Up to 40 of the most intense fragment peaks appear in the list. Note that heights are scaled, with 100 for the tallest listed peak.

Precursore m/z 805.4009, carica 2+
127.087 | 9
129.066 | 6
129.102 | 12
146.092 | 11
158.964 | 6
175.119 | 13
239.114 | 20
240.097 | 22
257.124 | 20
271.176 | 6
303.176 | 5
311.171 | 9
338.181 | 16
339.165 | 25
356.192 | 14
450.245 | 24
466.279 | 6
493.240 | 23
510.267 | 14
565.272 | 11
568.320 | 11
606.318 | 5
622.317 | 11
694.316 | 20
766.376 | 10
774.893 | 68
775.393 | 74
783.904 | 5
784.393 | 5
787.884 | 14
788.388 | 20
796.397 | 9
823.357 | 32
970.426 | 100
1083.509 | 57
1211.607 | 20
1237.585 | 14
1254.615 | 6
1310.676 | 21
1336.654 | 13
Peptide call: QQVK(carb)IFEEDFQR (90%)
Modified residues: carbamylation on K4; Elemental formula: C71H108N20O23; Precursor error: -1.5 ppm; Share of listed intensity explained: 56%; Bond coverage: 10 of 11; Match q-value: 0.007; From protein: TNFAIP3-interacting protein 1 (TNIP1, Q15025); Taxon: Homo sapiens; Neutral mass: 1608.787 Da
Peaks accounted for: 175.119 -> y1, 239.114 -> b2-H2O, 240.097 -> b2-NH3, 257.124 -> b2, 271.176 -> VK(carb) internal, 303.176 -> y2, 338.181 -> b3-H2O, 339.165 -> b3-NH3, 356.192 -> b3, 450.245 -> y3, 510.267 -> b4-NH3, 565.272 -> y4, 694.316 -> y5, 796.397 -> precursor-H2O++, 823.357 -> y6, 970.426 -> y7, 1083.509 -> y8, 1237.585 -> y9-NH3, 1254.615 -> y9, 1336.654 -> y10-NH3

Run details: Sample: Homo sapiens. Conditions of this sample: strain: HEK293T; material: cells; extract: GST-linear TUBE pulldown, in-gel tryptic digest. Digestion of the proteins employed trypsin. The peptide ions were fragmented by HCD; the mass spectrometer was Q Exactive.